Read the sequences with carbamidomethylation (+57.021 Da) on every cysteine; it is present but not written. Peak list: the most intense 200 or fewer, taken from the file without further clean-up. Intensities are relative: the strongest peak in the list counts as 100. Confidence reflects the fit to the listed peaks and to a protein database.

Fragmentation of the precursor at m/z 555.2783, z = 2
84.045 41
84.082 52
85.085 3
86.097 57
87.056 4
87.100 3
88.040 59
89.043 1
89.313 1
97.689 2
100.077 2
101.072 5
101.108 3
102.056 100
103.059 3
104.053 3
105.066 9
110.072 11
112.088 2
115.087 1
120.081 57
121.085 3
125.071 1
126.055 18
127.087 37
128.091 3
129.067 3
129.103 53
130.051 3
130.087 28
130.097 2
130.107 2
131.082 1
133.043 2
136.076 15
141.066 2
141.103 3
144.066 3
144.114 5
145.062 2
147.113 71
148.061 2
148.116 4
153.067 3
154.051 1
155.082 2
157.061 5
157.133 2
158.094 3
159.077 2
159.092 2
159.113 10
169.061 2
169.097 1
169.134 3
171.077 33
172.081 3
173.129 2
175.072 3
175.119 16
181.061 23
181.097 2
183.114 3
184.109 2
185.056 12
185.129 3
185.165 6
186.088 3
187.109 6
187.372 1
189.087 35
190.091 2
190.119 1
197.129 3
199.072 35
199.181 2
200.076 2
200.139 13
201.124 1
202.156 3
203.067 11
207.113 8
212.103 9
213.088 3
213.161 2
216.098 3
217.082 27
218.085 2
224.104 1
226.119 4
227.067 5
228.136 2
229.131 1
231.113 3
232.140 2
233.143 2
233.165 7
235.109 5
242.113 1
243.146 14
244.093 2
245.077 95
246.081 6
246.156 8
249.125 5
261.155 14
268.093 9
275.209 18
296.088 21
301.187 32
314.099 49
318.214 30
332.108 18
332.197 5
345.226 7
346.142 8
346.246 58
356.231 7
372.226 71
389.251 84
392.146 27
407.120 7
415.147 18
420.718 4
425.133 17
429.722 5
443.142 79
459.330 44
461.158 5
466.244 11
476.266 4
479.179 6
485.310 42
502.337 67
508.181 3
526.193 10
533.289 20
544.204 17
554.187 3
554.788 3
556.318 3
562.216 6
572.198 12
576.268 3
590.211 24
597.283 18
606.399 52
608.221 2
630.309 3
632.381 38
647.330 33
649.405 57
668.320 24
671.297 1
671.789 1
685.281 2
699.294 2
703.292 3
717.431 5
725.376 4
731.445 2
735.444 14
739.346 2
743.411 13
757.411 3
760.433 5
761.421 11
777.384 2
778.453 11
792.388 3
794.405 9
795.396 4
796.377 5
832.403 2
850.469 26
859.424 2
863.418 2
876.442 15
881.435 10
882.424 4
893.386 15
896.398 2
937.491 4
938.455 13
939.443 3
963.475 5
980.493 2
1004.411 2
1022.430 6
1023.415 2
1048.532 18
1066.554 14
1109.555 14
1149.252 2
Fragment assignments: 102.056 (a1+); 245.077 (DE internal); 389.251 (y3+); 443.142 (b4-H2O+); 147.113 (y1+); 372.226 (y3-NH3+); 502.337 (y4+); 88.040 (imm. D); 120.081 (imm. F); 649.405 (y5+); 86.097 (imm. L/I); 129.103 (y1-H2O+); 84.082 (imm. K-NH3); 314.099 (b3-H2O+); 485.310 (y4-NH3+); 84.045 (imm. E-H2O); 632.381 (y5-NH3+); 199.072 (b2-H2O+); 189.087 (a2+); 301.187 (y2-NH3+); 318.214 (y2+); 130.087 (y1-NH3+); 217.082 (b2+); 392.146 (DEF internal); 590.211 (b5-H2O+); 332.108 (b3+); 876.442 (y7-NH3+); 243.146 (AK[+43.0058] internal); 1109.555 (precursor+); 185.056 (SD-H2O internal); 778.453 (y6+); 203.067 (SD internal); 761.421 (y6-NH3+); 356.231 (IAK[+43.0058] internal); 246.081 (DE internal isotope); 479.179 (SDEF internal); 332.197 (FIA internal); 227.067 (DE-H2O internal); 461.158 (b4+); 760.433 (y6-H2O+); 963.475 (y8-NH3+); 148.116 (y1+ isotope); 121.085 (imm. F isotope); 87.100 (imm. L/I isotope); 85.085 (imm. K-NH3 isotope); 703.292 (b6-H2O+); 185.129 (IA internal); 175.072 (SD-CO internal); 103.059 (a1+ isotope); 101.108 (imm. K); 200.076 (b2-H2O+ isotope); 157.133 (IA-CO internal); 190.091 (a2+ isotope); 218.085 (b2+ isotope); 608.221 (b5+); 89.043 (imm. D isotope)
Ranked matches:
1) ESDEFIAK[+43.0058]K (fairly confident, 90%)
Share of listed intensity explained: 59%
Cleavages seen: 7 of 8
From protein: Triosephosphate isomerase (tpiA, Q9Z6B9)
Organism: Enterobacter cloacae

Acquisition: The sample was obtained from Enterobacter cloacae. Sample conditions: strain: ATCC 23355; material: cell lysate; extract: streptavidin enrichment of click-labelled proteins. The enzyme used for digestion was trypsin. Run on Q Exactive Plus. The software merged each recognised isotope cluster into one peak at charge 1.